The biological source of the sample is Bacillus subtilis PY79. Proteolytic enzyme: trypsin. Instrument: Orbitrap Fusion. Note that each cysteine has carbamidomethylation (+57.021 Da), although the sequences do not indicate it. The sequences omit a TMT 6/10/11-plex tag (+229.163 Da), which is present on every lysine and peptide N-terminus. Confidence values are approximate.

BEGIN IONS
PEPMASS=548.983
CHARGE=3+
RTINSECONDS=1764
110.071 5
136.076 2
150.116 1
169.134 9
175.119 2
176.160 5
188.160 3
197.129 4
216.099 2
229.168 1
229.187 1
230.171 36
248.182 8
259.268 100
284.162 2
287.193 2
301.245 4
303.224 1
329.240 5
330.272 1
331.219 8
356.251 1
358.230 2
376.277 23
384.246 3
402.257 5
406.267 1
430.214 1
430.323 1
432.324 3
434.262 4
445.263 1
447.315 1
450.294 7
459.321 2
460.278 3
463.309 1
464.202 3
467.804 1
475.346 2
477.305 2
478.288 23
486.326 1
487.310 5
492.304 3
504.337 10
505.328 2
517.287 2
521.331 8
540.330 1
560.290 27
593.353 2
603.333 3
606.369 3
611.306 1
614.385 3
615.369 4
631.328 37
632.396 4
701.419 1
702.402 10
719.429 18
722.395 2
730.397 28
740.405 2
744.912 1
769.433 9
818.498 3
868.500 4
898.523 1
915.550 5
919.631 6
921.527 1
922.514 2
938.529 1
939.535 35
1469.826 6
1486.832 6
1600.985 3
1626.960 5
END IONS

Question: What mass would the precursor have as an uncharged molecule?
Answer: (m/z − 1.00728) × 3 = 1643.927 Da.

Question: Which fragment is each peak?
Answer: 376.277 = y1+ | 504.337 = y2+ | 632.396 = y3+ | 719.429 = y4+ | 818.498 = y5+ | 915.550 = y6+ | 358.230 = b1+ | 445.263 = b2+ | 560.290 = b3+ | 631.328 = b4+ | 730.397 = b5+ | 486.326 = y2-H2O+ | 487.310 = y2-NH3+ | 614.385 = y3-H2O+ | 615.369 = y3-NH3+ | 701.419 = y4-H2O+ | 702.402 = y4-NH3+ | 898.523 = y6-NH3+ | 603.333 = a4+ | 284.162 = internal PVS | 230.171 = tag ion

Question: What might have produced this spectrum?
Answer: QSDAVPVSQQK
Estimated probability: 99%
Other possibilities: none

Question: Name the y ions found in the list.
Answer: y1, y2, y3, y4, y5 and y6.

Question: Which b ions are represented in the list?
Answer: b1, b2, b3, b4 and b5.

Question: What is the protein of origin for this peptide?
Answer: Gamma-D-glutamyl-L-lysine dipeptidyl-peptidase (ykfC, O35010), residues 160 to 170.